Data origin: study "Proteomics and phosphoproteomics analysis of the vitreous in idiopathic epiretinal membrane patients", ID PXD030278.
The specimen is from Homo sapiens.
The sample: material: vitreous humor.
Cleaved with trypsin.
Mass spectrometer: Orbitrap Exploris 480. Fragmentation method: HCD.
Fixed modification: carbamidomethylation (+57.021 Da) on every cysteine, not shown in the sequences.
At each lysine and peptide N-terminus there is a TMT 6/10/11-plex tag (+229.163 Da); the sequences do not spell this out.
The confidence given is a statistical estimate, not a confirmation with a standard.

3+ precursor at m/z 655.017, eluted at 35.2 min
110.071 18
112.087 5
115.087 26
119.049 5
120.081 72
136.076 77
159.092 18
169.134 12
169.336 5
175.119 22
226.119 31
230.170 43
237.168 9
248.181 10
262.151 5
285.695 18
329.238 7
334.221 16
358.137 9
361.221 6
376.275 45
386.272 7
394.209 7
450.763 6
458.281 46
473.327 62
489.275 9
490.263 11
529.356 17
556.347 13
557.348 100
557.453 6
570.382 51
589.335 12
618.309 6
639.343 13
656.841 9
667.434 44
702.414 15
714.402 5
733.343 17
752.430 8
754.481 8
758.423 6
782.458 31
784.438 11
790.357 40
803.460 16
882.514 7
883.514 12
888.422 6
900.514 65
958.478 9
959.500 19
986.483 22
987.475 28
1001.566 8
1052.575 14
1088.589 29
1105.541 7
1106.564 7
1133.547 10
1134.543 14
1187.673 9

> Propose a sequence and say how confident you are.
  VCEDGPVFYPPPK [0.99]

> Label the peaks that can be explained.
120.081: imm. F; 136.076: imm. Y; 230.170: intact tag; 237.168: y2++; 285.695: y3++; 329.238: b1; 334.221: y4++; 376.275: y1; 473.327: y2; 489.275: b2; 570.382: y3; 618.309: b3; 667.434: y4; 733.343: b4; 790.357: b5; 986.483: b7; 1133.547: b8

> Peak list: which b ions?
b1, b2, b3, b4, b5, b7 and b8.

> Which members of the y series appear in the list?
y1, y2, y3 and y4.

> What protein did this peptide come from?
Ribonuclease T2 (RNASET2, O00584), residues 240 to 252.

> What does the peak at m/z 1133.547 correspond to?
m/z 1133.547 is identified as b8, representing the first 8 residues (VCEDGPVF), charge 1+.